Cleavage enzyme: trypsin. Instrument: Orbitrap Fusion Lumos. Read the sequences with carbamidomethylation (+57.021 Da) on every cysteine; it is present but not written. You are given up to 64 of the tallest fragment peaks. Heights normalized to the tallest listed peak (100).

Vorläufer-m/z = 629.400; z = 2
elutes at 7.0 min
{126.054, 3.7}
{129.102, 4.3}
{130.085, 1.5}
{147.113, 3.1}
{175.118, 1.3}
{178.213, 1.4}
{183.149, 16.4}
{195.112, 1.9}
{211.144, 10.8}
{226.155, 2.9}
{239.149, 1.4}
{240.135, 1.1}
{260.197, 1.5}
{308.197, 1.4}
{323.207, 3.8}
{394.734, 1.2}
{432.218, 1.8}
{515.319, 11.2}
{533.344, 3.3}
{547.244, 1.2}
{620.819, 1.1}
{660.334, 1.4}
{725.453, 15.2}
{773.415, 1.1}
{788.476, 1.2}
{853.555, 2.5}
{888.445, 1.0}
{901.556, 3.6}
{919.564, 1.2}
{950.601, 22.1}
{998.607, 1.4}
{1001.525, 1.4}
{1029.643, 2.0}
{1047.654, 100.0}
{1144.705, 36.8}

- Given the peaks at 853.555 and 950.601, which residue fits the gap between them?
  Spacing 97.046 -> proline (P), residue mass 97.053.

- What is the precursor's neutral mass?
  Mass (neutral) 1256.785 Da, computed as (m/z − 1.00728) × 2.

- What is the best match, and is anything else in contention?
  #1 LPPPKPLPGTLK | almost certain, 99%

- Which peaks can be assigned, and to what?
  - y1 +K, 147.113
- y2 +L, 260.197
- y5 +PGT, 515.319
- y7 +PL, 725.453
- y8 +K, 853.555
- y9 +P, 950.601
- y10 +P, 1047.654
- y11 +P, 1144.705
- b2 +LP, 211.144
- b3 +P, 308.197
- b5 +PK, 533.344
- b10, 998.607
- y1-H2O, 129.102
- y1-NH3, 130.085
- y10-H2O, 1029.643
- a2, 183.149
- int. PP, 195.112
- int. PK, 226.155
- int. PPK, 323.207

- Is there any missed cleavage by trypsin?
  No missed sites.

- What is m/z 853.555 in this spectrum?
  m/z: 853.555 | Ion: y8 | Description: the last 8 residues (KPLPGTLK), charge 1+